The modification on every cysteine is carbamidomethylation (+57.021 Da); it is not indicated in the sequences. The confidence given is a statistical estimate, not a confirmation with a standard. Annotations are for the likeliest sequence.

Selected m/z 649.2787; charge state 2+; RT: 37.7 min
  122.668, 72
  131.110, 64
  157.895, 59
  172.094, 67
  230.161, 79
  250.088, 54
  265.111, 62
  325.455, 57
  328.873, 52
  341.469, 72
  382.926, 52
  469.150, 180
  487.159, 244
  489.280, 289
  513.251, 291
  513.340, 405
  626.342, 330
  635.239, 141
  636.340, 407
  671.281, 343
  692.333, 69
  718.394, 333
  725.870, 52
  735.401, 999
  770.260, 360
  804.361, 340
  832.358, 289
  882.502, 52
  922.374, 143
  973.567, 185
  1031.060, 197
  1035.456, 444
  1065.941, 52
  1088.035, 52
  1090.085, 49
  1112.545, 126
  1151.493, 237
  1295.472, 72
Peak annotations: {"y6": 735.401, "y8": 1035.456, "y5": 636.340, "b7": 922.374}
Putative peptide: FDGY(ph)VFLDNK (90%)
Modified residues: phosphorylation on Y4
Molecular formula: C58H81N12O20P
Mass error: +0.1 ppm
Explained intensity: 27%
Backbone bonds with an ion: 4 of 9
Source protein: Regulator of nonsense transcripts 3B (UPF3B, Q9BZI7)
Location: 114-123
Species: Homo sapiens
Order not shown by the fragments: F1-D2, G3-Y4, F6-L7, D8-K10

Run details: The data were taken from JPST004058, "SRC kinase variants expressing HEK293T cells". The biological material was derived from Homo sapiens. The sample: strain: HEK293T; material: cell lysate; extract: TiO2 phosphopeptide enrichment. The proteins were cleaved with trypsin.